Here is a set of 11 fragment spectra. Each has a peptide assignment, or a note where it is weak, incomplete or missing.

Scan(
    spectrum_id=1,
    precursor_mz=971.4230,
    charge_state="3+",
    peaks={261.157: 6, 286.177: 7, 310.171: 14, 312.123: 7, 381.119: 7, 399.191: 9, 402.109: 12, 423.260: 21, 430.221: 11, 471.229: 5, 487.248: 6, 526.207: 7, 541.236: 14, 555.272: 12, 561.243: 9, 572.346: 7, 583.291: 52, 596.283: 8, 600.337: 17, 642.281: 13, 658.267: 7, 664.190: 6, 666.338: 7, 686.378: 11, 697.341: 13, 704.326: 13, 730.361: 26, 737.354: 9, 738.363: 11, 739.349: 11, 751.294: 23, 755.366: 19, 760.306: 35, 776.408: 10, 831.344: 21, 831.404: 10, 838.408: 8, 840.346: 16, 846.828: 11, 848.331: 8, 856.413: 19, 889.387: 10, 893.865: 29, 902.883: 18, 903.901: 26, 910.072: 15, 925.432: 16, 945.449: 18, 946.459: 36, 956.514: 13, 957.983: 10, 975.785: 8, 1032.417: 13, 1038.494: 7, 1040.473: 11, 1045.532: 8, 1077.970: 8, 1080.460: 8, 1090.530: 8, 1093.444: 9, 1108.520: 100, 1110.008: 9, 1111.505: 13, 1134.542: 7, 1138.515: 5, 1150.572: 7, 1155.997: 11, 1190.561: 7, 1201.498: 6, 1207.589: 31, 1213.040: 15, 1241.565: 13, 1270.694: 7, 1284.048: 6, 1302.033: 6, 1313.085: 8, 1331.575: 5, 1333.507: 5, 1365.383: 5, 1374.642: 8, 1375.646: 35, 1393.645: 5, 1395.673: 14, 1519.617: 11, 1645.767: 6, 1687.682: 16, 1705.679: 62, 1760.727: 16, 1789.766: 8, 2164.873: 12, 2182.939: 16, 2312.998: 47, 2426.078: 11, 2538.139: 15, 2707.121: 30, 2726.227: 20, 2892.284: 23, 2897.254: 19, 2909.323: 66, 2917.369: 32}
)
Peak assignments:
y2: 310.171
y3: 423.260
b5: 541.236
y4: 583.291
b6: 642.281
b12-18^2: 658.267
y10^2: 697.341
y5: 730.361
b7-18: 737.354
b14-18^2: 751.294
b7: 755.366
b14^2: 760.306
y6: 831.404
b8-18: 838.408
b8: 856.413
b16-18^2: 893.865
b16^2: 902.883
y7: 945.449
b18-18^2: 1032.417
y8: 1108.520
y9-17: 1190.561
b11-17: 1201.498
y9: 1207.589
b22^2: 1302.033
b12: 1333.507
y10-18: 1375.646
y10: 1393.645
b14: 1519.617
b15-18: 1687.682
b15: 1705.679
b19-18: 2164.873
b19: 2182.939
First choice: SHSTQTLTC[+57.0215]N[+0.9840]SDGEWVYNTFC[+57.0215]IYK
Est. probability: 95%
Theoretical neutral mass: 2911.2429 Da
Explained intensity: 43%
Residues the ladder does not order: S1-Q5, C9-D12, G13-E14, Y23-K24

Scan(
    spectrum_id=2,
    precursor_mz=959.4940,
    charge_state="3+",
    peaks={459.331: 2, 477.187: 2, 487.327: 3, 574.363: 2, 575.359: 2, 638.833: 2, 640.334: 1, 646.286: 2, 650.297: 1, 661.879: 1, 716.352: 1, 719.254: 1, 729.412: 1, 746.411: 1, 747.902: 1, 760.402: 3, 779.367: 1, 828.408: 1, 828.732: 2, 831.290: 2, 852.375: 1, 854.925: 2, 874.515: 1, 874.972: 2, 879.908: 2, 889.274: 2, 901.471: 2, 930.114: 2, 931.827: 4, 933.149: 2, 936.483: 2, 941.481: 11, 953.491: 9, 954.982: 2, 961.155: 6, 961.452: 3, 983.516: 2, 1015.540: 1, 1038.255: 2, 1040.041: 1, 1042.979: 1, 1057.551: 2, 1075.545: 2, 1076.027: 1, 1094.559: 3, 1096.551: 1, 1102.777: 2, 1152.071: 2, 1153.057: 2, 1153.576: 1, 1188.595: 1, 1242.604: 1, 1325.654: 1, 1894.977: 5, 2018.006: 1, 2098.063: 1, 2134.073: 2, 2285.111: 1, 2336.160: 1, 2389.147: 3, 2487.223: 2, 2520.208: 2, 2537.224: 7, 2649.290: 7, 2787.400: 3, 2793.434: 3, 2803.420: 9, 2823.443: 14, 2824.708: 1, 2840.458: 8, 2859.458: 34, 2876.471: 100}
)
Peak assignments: no ion series assigned
First choice: no peptide assigned

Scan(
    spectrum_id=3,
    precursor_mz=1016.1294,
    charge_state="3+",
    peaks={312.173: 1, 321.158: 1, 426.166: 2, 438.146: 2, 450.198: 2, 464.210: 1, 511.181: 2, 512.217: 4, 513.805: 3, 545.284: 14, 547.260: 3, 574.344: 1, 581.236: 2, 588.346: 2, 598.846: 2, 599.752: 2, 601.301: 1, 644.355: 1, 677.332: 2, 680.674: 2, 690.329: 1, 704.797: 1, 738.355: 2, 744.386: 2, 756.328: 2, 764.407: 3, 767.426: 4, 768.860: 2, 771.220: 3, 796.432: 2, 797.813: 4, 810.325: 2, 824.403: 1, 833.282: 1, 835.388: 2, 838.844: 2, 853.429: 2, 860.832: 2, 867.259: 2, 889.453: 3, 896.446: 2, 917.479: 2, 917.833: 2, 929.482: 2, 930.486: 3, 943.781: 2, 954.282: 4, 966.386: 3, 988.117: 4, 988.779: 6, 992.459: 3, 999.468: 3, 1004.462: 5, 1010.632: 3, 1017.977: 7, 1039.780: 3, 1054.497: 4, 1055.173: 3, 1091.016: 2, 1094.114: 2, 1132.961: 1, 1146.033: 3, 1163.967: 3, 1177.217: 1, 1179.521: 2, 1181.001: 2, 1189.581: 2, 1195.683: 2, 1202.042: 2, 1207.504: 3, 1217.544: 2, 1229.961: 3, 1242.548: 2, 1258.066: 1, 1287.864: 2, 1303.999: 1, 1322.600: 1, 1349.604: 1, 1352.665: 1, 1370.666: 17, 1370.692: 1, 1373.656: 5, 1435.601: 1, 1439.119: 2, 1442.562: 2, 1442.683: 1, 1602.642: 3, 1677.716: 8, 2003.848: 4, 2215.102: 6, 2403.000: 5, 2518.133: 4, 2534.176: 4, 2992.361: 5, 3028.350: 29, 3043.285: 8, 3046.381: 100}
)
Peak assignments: no ion series assigned
First choice: unknown

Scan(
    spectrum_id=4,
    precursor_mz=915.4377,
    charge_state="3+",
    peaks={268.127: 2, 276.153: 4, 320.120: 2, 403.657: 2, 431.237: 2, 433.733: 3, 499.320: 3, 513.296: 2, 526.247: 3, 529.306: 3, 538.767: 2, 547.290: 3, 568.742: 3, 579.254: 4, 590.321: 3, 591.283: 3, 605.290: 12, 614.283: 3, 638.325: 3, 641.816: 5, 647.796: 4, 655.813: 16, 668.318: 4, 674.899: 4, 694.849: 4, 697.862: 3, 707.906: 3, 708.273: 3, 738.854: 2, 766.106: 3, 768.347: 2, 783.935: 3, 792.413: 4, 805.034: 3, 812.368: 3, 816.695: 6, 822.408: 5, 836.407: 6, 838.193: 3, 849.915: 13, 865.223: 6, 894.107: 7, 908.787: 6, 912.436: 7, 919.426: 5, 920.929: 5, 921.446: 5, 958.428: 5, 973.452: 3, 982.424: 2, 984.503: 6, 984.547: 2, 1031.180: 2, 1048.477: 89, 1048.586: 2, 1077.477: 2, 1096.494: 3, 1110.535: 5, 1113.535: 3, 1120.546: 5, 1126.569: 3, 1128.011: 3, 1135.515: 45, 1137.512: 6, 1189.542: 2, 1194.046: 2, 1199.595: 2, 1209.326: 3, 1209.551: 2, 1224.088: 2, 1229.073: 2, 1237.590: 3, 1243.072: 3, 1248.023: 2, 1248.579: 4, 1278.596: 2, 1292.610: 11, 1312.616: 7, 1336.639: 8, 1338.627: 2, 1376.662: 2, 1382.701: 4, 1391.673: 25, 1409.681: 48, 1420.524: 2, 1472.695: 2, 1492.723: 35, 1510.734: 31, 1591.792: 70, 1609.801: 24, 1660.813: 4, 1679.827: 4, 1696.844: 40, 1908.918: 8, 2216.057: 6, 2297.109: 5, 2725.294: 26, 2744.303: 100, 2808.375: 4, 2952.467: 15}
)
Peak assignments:
b10-18^2: 538.767
y6: 579.254
b11^2: 605.290
b12^2: 655.813
y14^2: 668.318
y9: 836.407
y11: 1048.477
y12: 1135.515
b11: 1209.551
b12-18: 1292.610
b13-18: 1391.673
b13: 1409.681
b14-18: 1492.723
b14: 1510.734
b15-18: 1591.792
b15: 1609.801
b16-17: 1679.827
b16: 1696.844
b18: 1908.918
precursor: 2744.303
First choice: TNHIGHTGYLN[+0.9840]TVTVSPDGSLC[+57.0215]ASGGK
Est. probability: 40%
Alternatives: TN[+0.9840]HIGHTGYLNTVTVSPDGSLC[+57.0215]ASGGK 40%

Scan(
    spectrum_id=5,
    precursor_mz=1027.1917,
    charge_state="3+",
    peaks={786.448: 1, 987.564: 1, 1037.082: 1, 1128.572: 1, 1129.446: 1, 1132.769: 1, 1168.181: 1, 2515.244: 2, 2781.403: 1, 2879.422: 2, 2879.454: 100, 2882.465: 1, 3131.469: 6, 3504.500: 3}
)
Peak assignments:
y7: 786.448
y24: 2515.244
y28: 2879.454
First choice: TVPPAVTGITFLSGGQSEEEASINLNAINK + a sodium ion in place of a proton (+21.982 Da) (site open)
Est. probability: 40%

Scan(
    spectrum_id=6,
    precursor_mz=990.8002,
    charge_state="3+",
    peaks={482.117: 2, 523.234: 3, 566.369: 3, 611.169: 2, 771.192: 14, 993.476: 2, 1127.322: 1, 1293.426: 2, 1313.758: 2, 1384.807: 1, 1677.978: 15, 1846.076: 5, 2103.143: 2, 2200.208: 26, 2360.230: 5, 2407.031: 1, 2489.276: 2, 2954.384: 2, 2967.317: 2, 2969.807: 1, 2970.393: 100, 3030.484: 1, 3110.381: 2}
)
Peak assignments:
b3: 482.117
PPC[+57.0215]PA internal: 523.234
y5: 566.369
b4: 611.169
b5: 771.192
b10: 1293.426
y12: 1313.758
y13: 1384.807
y16: 1677.978
y18: 1846.076
y20: 2103.143
y21: 2200.208
y22: 2360.230
y23: 2489.276
precursor: 2970.393
First choice: C[+119.0041]C[+57.0215]VEC[+57.0215]PPC[+57.0215]PAPPVAGPSVFLFPPKPK
Est. probability: 40%

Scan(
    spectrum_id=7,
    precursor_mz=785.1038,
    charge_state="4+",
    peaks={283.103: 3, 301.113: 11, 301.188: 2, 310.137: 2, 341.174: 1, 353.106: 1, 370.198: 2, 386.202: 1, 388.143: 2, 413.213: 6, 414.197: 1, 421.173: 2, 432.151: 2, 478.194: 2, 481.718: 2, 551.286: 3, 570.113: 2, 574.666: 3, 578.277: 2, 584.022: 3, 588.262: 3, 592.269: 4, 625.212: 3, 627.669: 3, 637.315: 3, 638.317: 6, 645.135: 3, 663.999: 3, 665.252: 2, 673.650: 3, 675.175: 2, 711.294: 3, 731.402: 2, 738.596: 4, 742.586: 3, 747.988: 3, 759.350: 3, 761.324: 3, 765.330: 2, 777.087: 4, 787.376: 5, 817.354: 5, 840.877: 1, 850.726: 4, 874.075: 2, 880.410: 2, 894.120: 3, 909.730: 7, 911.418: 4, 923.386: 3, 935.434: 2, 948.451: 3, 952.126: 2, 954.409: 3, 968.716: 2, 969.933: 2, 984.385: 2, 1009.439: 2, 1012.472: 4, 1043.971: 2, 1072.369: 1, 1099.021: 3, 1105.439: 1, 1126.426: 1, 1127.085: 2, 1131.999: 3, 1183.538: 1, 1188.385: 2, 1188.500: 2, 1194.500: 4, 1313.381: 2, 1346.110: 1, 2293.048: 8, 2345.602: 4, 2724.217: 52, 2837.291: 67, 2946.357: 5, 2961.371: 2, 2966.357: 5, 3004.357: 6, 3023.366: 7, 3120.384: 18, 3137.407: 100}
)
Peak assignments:
b3-18: 283.103
b3: 301.113
a4: 386.202
QGSD internal: 388.143
y3: 413.213
b4: 414.197
b6: 588.262
y5: 637.315
y14^2: 840.877
y21^3: 850.726
y16^2: 969.933
b21^2: 1194.500
y23: 2724.217
y24: 2837.291
y26-18: 3004.357
First choice: N[+0.9840]GQISSEEPKQEEEREQGSDEISHHEK
Est. probability: 80%
Alternatives: NGQ[+0.9840]ISSEEPKQEEEREQGSDEISHHEK 10%

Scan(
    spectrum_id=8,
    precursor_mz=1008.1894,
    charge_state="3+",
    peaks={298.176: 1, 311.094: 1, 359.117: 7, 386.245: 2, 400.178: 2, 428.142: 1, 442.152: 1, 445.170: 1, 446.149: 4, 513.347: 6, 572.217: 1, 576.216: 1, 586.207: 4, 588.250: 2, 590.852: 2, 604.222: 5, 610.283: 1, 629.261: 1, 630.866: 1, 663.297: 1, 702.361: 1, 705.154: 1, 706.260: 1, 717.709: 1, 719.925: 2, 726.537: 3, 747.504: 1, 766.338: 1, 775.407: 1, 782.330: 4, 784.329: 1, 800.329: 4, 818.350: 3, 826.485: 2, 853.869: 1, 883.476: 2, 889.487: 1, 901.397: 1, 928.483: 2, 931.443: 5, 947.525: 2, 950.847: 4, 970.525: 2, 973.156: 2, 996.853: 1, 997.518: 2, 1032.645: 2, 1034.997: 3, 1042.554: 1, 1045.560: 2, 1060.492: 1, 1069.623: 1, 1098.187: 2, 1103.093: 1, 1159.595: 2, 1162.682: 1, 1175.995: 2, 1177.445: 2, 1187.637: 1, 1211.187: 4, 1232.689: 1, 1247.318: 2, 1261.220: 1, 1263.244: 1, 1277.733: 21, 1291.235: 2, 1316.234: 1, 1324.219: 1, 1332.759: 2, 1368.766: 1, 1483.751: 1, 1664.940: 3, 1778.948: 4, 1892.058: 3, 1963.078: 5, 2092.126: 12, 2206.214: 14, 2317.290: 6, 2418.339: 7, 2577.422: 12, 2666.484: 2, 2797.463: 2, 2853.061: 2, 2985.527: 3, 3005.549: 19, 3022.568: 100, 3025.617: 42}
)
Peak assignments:
b4: 359.117
b5-18: 428.142
b5: 446.149
y4: 513.347
b7-18: 586.207
y10^2: 590.852
b7: 604.222
y11-17^2: 630.866
b9-18: 800.329
b9: 818.350
y7: 826.485
b10: 931.443
y26^3: 950.847
b11: 1060.492
y19^2: 1103.093
y10-18: 1162.682
y11: 1277.733
y24-17^2: 1324.219
y15: 1778.948
y16: 1892.058
y17: 1963.078
y18: 2092.126
y23: 2577.422
precursor: 3022.568
First choice: DGN[+0.9840]ASGTTLLEALDC[+57.0215]ILPPTRPTDKPLR
Est. probability: 85%
Theoretical neutral mass: 3021.5441 Da
Explained intensity: 53%
Residues the ladder does not order: D1-G2, N3-A4, G6-T7, T8-L9, D14-L17, P19-R21, P22-D24, K25-R28

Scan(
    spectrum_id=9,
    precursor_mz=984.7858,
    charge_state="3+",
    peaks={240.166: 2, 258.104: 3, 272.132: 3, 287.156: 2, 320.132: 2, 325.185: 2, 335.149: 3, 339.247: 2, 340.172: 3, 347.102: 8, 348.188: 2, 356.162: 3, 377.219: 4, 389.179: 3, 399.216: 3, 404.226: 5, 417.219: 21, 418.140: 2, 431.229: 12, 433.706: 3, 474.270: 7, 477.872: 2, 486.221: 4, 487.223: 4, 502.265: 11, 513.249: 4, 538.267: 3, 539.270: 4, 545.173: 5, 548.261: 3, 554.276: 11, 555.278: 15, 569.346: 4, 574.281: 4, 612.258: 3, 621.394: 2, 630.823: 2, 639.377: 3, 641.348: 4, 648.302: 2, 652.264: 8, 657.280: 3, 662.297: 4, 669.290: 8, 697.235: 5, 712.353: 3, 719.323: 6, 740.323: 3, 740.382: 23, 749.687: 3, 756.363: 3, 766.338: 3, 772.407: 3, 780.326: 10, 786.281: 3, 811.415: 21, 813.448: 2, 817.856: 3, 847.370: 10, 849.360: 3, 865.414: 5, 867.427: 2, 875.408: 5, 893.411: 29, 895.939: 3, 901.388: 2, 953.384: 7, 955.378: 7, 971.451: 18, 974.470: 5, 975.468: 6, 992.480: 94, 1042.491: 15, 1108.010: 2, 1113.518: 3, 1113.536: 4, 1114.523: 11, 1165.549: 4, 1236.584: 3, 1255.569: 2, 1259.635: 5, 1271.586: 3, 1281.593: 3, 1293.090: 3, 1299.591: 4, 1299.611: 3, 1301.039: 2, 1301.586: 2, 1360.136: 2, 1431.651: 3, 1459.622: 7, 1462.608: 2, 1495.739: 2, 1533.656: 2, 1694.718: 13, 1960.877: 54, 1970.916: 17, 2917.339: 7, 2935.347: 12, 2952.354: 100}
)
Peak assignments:
y2-17: 272.132
C[+57.0215]GE internal: 347.102
y4: 417.219
AC[+57.0215]GE internal: 418.140
PGLY internal: 431.229
y9^2: 486.221
PGLYA internal: 502.265
y11-18^2: 548.261
y5: 554.276
b6: 652.264
PGLYAC[+57.0215] internal: 662.297
y7: 740.382
b7: 780.326
y8: 811.415
y16^2: 847.370
a8: 865.414
b8-18: 875.408
b8: 893.411
y9: 971.451
b9-18: 974.470
b9-17: 975.468
b9: 992.480
y10: 1042.491
y11: 1113.518
b12: 1259.635
y13-18: 1281.593
y13: 1299.591
y14: 1459.622
y19: 1960.877
precursor: 2952.354
First choice: HVN[+0.9840]GQDQIVPGLYAC[+57.0215]GEAAC[+57.0215]ASVHGANR
Est. probability: 75%
Alternatives: HVNGQ[+0.9840]DQIVPGLYAC[+57.0215]GEAAC[+57.0215]ASVHGANR 20%

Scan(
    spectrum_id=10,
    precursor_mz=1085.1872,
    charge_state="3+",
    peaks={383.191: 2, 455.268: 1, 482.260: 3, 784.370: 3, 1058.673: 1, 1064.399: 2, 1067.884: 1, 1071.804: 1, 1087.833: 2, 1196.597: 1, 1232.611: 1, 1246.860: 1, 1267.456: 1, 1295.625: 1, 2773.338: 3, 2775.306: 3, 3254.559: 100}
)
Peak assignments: no ion series assigned
First choice: not identified

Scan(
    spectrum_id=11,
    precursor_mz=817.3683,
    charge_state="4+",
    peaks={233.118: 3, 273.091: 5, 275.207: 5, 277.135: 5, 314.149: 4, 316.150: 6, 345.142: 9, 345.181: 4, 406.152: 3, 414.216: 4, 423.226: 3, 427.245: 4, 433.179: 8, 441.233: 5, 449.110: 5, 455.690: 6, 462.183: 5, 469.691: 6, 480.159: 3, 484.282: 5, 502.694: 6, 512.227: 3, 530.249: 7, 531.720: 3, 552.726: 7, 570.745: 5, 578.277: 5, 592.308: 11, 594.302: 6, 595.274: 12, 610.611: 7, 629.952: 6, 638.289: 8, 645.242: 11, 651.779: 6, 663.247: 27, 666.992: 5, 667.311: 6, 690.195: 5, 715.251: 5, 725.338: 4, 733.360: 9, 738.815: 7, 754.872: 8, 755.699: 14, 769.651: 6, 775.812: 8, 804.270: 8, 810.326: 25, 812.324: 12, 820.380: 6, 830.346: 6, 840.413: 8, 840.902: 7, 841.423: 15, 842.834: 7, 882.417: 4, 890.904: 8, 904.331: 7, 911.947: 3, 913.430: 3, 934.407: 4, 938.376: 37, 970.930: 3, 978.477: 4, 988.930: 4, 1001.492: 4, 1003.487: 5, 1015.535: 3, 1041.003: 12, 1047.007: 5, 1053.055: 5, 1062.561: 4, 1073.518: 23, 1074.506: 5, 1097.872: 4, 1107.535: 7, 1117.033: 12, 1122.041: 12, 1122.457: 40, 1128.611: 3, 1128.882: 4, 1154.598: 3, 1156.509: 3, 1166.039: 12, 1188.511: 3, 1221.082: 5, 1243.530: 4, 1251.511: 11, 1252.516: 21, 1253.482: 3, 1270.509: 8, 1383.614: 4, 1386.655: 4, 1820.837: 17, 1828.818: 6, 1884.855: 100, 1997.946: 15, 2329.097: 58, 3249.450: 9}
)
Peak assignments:
ESAG internal: 345.142
PETL internal: 441.233
b3: 449.110
y5: 592.308
b5-18: 645.242
b5: 663.247
b6: 810.326
y15^2: 840.902
y17-17^2: 934.407
b7: 938.376
y20-18^2: 1107.535
b9: 1122.457
b10-18: 1251.511
b10-17: 1252.516
y17: 1884.855
y18: 1997.946
y21: 2329.097
First choice: C[+119.0041]PETLFQPSFIGM[+15.9949]ESAGIHETTYNSIMK
Est. probability: 35%

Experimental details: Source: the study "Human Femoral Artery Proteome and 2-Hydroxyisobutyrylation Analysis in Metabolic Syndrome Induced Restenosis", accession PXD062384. The sample under study is from Homo sapiens. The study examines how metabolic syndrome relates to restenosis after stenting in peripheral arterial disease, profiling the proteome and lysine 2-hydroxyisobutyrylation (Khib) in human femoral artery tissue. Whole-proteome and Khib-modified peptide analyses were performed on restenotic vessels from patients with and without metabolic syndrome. Proteins were proteolysed with trypsin. Data acquired on timsTOF Pro. These are deconvoluted peaks, so an ion of higher charge, the precursor included, can appear at its 1+ m/z.